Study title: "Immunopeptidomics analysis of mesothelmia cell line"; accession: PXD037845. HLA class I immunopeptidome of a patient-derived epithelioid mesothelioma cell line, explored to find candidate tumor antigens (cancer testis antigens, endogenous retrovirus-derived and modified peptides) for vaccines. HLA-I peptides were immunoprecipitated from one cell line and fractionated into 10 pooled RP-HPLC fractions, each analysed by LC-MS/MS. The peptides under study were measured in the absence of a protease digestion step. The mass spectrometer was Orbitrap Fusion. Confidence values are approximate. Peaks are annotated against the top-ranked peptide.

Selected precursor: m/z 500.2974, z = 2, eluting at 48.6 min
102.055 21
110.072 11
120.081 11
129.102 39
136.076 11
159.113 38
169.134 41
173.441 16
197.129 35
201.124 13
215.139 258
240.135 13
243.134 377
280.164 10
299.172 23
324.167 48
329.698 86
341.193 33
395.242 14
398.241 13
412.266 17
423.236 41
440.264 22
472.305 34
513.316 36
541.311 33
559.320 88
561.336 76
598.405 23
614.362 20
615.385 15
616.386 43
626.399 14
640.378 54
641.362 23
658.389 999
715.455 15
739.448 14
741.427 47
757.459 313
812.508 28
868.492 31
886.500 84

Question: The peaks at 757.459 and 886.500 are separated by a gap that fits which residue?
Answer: The interval measures 129.041 and matches glutamate (E), residue mass 129.043.

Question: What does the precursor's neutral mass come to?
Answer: 998.580 Da, obtained as 2 × (m/z − 1.00728).

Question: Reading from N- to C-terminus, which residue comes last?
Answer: Valine, V.

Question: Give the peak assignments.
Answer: 561.34: y5, 658.39: y6, 329.70: y6²⁺, 757.46: y7, 886.50: y8, 243.13: b2, 201.12: y2-H2O, 640.38: y6-H2O, 641.36: y6-NH3, 739.45: y7-H2O, 868.49: y8-H2O, 215.14: a2, 169.13: VP-CO internal, 197.13: VP internal, 341.19: PSR internal, 440.26: VPSR internal, 541.31: PSRVT internal, 102.06: immonium E

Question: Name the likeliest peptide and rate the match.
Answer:
  LEVPSRVTV: secure, 99%
Looks chimeric with: RVVGTIDQL (2+, m/z 500.79): 412.27: b4, 513.32: b5, 626.40: b6, 741.43: b7